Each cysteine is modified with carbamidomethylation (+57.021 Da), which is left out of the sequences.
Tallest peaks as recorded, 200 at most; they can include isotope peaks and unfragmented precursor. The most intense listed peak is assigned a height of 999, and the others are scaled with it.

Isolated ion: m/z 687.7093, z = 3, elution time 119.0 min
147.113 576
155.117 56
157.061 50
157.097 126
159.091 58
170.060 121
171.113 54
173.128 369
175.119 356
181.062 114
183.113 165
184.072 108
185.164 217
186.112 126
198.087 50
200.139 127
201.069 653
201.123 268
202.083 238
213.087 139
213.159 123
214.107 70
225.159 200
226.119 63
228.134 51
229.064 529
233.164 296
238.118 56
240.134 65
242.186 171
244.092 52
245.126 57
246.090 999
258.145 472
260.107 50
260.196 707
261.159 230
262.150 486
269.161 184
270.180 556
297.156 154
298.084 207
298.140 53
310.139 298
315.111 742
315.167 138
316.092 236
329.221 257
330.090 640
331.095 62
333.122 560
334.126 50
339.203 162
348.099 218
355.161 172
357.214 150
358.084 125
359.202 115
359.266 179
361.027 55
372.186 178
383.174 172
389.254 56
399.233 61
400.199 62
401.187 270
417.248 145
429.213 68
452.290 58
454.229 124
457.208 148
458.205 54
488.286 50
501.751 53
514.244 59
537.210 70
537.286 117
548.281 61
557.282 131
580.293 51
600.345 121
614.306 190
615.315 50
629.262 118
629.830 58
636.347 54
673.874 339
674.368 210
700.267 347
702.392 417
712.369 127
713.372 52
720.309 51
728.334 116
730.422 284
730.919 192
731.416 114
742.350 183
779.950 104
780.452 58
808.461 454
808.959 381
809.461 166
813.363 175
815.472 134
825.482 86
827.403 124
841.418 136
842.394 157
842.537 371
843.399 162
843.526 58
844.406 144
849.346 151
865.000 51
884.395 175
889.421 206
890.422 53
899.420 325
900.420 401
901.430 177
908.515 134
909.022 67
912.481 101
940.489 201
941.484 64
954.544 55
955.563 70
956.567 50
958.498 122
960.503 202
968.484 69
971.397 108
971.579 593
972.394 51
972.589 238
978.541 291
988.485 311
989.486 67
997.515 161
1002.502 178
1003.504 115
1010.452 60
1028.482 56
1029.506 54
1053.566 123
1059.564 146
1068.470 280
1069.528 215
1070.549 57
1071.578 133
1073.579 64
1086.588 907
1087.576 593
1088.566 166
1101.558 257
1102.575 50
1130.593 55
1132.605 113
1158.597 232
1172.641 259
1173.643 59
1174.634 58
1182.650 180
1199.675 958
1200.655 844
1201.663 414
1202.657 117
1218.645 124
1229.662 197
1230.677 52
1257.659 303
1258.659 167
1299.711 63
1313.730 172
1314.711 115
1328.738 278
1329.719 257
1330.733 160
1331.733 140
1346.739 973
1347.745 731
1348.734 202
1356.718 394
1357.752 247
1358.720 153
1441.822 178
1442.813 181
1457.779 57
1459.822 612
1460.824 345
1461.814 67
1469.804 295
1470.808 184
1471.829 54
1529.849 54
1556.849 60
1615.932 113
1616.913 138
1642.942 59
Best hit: MNSLGVLFLDENRNVVLK 0.99
Mods: none; Molecular formula: C91H153N25O27S; Monoisotopic mass: 2060.1088 Da; Share of listed intensity explained: 38%; Bonds covered: 11 of 17; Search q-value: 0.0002; Source protein: Growth/differentiation factor 10 (GDF10, P55107); Position in protein: 448-465; Taxon: Homo sapiens; Residues the ladder does not order: M1-N2, D10-V15
Fragment ions: 246.090 b2 | 1346.739 y11 | 1199.675 y10 | 1086.588 y9 | 315.111 b3-H2O | 1347.745 y11 M+1 | 260.196 y2 | 1459.822 y12 | 147.113 y1 | 333.122 b3 | 270.180 LGV internal | 229.064 b2-NH3 | 258.145 SLG internal | 808.461 y14^2 | 808.959 y14^2 M+1 | 1460.824 y12 M+1 | 673.874 y11^2 | 730.422 y12^2 | 1328.738 y11-H2O | 1329.719 y11-NH3 | 316.092 b3-NH3 | 730.919 y12^2 M+1 | 1442.813 y12-NH3 | 1182.650 y10-NH3 | 359.266 y3 | 1441.822 y12-H2O | 372.186 NSLG internal | 242.186 y2-H2O | 809.461 y14^2 M+2 | 1330.733 y11-NH3 M+1 | 297.156 NSL-H2O internal | 357.214 SLGV internal | 417.248 GVLF internal | 1331.733 y11-NH3 M+2 | 315.167 NSL internal | 908.515 y16^2 | 958.498 b9-NH3 | 600.345 y10^2 | 731.416 y12^2 M+2 | 1615.932 y14 | 779.950 y13^2 | 909.022 y16^2 M+1 | 240.134 SLG-H2O internal | 780.452 y13^2 M+1 | 954.544 y8-NH3 | 865.000 y15^2 | 334.126 b3 M+1

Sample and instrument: Source species: Homo sapiens. The sample: material: cartilage tissue; clinical group: osteoarthritis; extract: tryptic peptide digest. The protease here was trypsin. Instrument = Q Exactive; fragmentation = HCD.